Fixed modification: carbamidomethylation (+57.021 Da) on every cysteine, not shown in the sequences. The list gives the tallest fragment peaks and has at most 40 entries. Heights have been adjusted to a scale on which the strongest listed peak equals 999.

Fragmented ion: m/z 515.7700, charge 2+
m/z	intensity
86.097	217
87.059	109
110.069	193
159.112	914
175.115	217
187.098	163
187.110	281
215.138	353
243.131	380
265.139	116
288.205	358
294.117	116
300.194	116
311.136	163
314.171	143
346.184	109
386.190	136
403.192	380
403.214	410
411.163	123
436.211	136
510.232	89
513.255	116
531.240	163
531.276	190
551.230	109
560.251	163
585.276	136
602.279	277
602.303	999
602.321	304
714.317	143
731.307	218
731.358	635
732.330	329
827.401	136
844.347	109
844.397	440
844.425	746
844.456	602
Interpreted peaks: [(175.115, "y1+"), (346.184, "y3+"), (403.214, "y4+"), (531.276, "y5+"), (602.303, "y6+"), (731.358, "y7+"), (844.425, "y8+"), (187.110, "b2+"), (300.194, "b3+"), (386.190, "y4-NH3+"), (585.276, "y6-NH3+"), (714.317, "y7-NH3+"), (827.401, "y8-NH3+"), (159.112, "a2+"), (215.138, "internal-LE-CO"), (243.131, "internal-LE"), (314.171, "internal-LEA"), (86.097, "immonium L/I")]
Likeliest peptide: SVLEAQGGNR
Assignment confidence: 0.99
Modified residues: none | Monoisotopic mass: 1029.5203 Da | Error: +5.0 ppm | Matched intensity: 57% | Cleavages seen: 7 of 9 | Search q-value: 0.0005 | Measured neutral mass: 1029.525 Da

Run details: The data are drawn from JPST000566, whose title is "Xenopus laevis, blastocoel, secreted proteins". Derived from Xenopus laevis. The proteins were cleaved with trypsin.